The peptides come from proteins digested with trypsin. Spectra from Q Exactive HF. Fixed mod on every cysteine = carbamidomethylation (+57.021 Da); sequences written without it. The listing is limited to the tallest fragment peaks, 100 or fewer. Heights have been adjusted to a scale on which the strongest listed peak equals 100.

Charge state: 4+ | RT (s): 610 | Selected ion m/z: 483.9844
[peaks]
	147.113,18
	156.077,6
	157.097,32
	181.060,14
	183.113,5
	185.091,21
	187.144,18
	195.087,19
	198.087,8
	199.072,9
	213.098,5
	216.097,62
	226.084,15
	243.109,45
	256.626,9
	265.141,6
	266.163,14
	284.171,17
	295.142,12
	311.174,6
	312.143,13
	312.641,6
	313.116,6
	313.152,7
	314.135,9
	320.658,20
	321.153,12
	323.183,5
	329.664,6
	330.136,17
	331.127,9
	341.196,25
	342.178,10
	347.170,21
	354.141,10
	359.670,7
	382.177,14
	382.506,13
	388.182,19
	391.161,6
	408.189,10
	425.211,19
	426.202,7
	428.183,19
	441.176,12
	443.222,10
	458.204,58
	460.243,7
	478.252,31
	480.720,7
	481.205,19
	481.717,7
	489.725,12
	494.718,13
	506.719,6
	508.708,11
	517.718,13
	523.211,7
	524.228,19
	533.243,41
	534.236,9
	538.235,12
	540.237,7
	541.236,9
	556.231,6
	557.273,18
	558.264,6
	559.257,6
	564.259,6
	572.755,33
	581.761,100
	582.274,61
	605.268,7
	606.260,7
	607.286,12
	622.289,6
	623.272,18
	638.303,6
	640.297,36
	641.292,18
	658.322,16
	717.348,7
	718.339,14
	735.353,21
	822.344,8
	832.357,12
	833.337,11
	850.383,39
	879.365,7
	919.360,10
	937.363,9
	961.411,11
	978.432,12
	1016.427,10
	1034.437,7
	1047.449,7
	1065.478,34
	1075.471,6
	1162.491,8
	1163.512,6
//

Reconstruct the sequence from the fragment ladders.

Charge 4+ and m/z 483.9844 put the neutral mass of the precursor at 1931.908 Da.

y-ion ladder, read starting at the C-terminus, from H2O plus a proton (19.018):
y1 147.113: +128.095 = K
y2 284.171: +137.058 = H
y3 341.196: +57.025 = G
y4 478.252: +137.056 = H
y5 607.286: +129.034 = E
y6 735.353: +128.067 = Q
y7 850.383: +115.030 = D
y8 978.432: +128.049 = Q
y9 1065.478: +87.046 = S
Remaining mass between the last y ion and MH+: 867.44 = an unresolved gap

b series, read from the N-terminus, starting from a proton (1.007):
b2 216.097: +215.090 = a gap consistent with N + T, or Q + S
b3 330.136: +114.039 = N
b4 458.204: +128.068 = Q
b5 557.273: +99.069 = V
b6 658.322: +101.049 = T

Across the two ladders, b 658.322 to the complement of y 1065.478: 210.12 = a gap consistent with L/I + P

What the steps support is <215.090>NQVT<210.12>SQDQEHGHK; they leave the rest open.

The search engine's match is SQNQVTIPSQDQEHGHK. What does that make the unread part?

215.090 Da is SQ, whose residues add up to 215.091.
210.12 Da is IP, whose residues add up to 210.137.
Total: 1931.909 Da calculated, 1931.908 Da from the precursor.

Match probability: 99%
Annotated peaks:
- 581.761: y10(2+)
- 216.097: b2
- 458.204: b4
- 243.109: int(QN)
- 533.243: y9(2+)
- 850.383: y7
- 640.297: b6-H2O
- 1065.478: y9
- 572.755: y10-H2O(2+)
- 157.097: int(PS-CO)
- 478.252: y4
- 341.196: y3
- 185.091: int(PS)
- 735.353: y6
- 388.182: y10(3+)
- 524.228: y9-H2O(2+)
- 481.205: y8-NH3(2+)
- 195.087: int(HG)
- 557.273: b5
- 641.292: b6-NH3
- 147.113: y1
- 330.136: b3
- 284.171: y2
- 658.322: b6
- 266.163: y2-H2O
- 718.339: y6-NH3
- 489.725: y8(2+)
- 295.142: y5-H2O(2+)
- 441.176: b4-NH3
- 832.357: y7-H2O
- 607.286: y5
- 978.432: y8
- 961.411: y8-NH3
- 342.178: int(NQV)
- 199.072: b2-NH3
- 331.127: int(SQD)
- 198.087: b2-H2O
- 1047.449: y9-H2O
- 540.237: b5-NH3
- 480.720: y8-H2O(2+)
- 717.348: y6-H2O
- 359.670: y6-NH3(2+)
- 313.152: int(PSQ)
- 460.243: y4-H2O
- 638.303: y11(2+)
- 313.116: b3-NH3
- 323.183: y3-H2O